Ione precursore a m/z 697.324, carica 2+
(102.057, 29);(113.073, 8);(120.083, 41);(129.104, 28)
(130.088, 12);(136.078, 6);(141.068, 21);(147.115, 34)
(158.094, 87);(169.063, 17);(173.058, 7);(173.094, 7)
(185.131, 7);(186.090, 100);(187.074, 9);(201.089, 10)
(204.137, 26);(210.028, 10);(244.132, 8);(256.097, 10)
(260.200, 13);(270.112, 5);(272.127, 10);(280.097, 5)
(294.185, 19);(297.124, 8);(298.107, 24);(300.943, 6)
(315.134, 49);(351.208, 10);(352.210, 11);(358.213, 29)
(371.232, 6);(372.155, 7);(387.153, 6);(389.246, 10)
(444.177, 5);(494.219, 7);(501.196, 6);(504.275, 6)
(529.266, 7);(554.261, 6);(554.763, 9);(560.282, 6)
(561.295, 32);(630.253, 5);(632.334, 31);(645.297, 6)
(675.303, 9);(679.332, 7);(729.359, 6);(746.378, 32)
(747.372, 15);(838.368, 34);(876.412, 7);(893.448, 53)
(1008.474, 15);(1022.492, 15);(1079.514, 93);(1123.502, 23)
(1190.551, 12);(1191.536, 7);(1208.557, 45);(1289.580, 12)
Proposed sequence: NAEGEFNAGDEIK
ID confidence: 99%
PTMs: none
Molecular formula: C58H88N16O24
Calculated mass: 1392.6157 Da
Cleavages seen: 11 of 12
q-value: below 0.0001
Measured neutral mass: 1392.633 Da
Assigned peaks:
(102.057, 29) imm(E);(113.073, 8) unknown;(120.083, 41) imm(F);(129.104, 28) y1-H2O+
(130.088, 12) y1-NH3+;(136.078, 6) unknown;(141.068, 21) unknown;(147.115, 34) y1+
(158.094, 87) a2+;(169.063, 17) b2-NH3+;(173.058, 7) internal-GD;(173.094, 7) internal-AE-CO
(185.131, 7) unknown;(186.090, 100) b2+;(187.074, 9) internal-EG;(201.089, 10) internal-AE
(204.137, 26) unknown;(210.028, 10) unknown;(244.132, 8) unknown;(256.097, 10) unknown
(260.200, 13) y2+;(270.112, 5) unknown;(272.127, 10) unknown;(280.097, 5) unknown
(294.185, 19) unknown;(297.124, 8) b3-H2O+;(298.107, 24) b3-NH3+;(300.943, 6) unknown
(315.134, 49) b3+;(351.208, 10) unknown;(352.210, 11) unknown;(358.213, 29) unknown
(371.232, 6) y3-H2O+;(372.155, 7) b4+;(387.153, 6) internal-AEGE;(389.246, 10) y3+
(444.177, 5) unknown;(494.219, 7) unknown;(501.196, 6) b5+;(504.275, 6) y4+
(529.266, 7) unknown;(554.261, 6) unknown;(554.763, 9) unknown;(560.282, 6) unknown
(561.295, 32) y5+;(630.253, 5) b6-H2O+;(632.334, 31) y6+;(645.297, 6) unknown
(675.303, 9) unknown;(679.332, 7) unknown;(729.359, 6) unknown;(746.378, 32) y7+
(747.372, 15) unknown;(838.368, 34) unknown;(876.412, 7) y8-NH3+;(893.448, 53) y8+
(1008.474, 15) unknown;(1022.492, 15) y9+;(1079.514, 93) y10+;(1123.502, 23) unknown
(1190.551, 12) y11-H2O+;(1191.536, 7) y11-NH3+;(1208.557, 45) y11+;(1289.580, 12) unknown

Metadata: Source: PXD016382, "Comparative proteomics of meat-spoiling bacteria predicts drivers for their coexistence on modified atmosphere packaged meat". Recorded for this sample: material: bacterial cells; medium: meat simulation medium; time: exponential growth phase. Digestion: trypsin. Acquired on Q Exactive HF-X with HCD.